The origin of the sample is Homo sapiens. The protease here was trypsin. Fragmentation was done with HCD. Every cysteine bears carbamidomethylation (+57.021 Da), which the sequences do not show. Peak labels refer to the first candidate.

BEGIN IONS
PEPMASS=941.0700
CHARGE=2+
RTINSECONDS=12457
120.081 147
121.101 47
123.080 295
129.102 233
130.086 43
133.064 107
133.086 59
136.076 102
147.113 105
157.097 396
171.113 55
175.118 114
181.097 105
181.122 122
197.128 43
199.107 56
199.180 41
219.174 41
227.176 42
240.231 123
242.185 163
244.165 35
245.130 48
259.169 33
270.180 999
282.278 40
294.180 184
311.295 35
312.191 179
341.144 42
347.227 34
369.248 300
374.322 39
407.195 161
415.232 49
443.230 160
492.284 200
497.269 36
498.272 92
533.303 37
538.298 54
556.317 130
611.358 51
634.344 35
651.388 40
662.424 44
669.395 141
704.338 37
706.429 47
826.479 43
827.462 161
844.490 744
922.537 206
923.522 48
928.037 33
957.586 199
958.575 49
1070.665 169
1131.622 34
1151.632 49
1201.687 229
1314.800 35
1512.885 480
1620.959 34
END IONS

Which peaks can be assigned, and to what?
[(147.113, "y1 +K"), (347.227, "y3 +LS"), (533.303, "y4 +W"), (634.344, "y5 +T"), (844.490, "y7 +PL"), (957.586, "y8 +L"), (1070.665, "y9 +L"), (1201.687, "y10 +M"), (1314.800, "y11 +I"), (1512.885, "y13 +PT"), (157.097, "b1 +[Carbamyl]-L"), (270.180, "b2 +I"), (369.248, "b3 +V"), (130.086, "y1-NH3"), (826.479, "y7-H2O"), (827.462, "y7-NH3"), (662.424, "b6-H2O"), (129.102, "a1"), (242.185, "a2"), (171.113, "internal PT-CO"), (181.097, "internal PT-H2O"), (197.128, "internal VP"), (199.107, "internal PT"), (199.180, "internal LL-CO"), (227.176, "internal LL"), (245.130, "internal IM"), (294.180, "internal PTI-H2O"), (312.191, "internal PTI"), (443.230, "internal PTIM"), (498.272, "internal PLTW"), (556.317, "internal PTIML"), (669.395, "internal PTIMLL")]

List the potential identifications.
[Carbamyl]-LIVPTIMLLPLTWLSK (90%)

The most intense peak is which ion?
The peak at m/z 270.180 belongs to b2, i.e. the first 2 residues (LI), charge 1+.

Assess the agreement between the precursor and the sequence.
Taking 941.0677 as the calculated m/z, the error equals +2.4 ppm.

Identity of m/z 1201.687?
The ion y10 gives the peak at m/z 1201.687; it corresponds to the last 10 residues (MLLPLTWLSK), charge 1+.

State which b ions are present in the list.
b1, b2 and b3.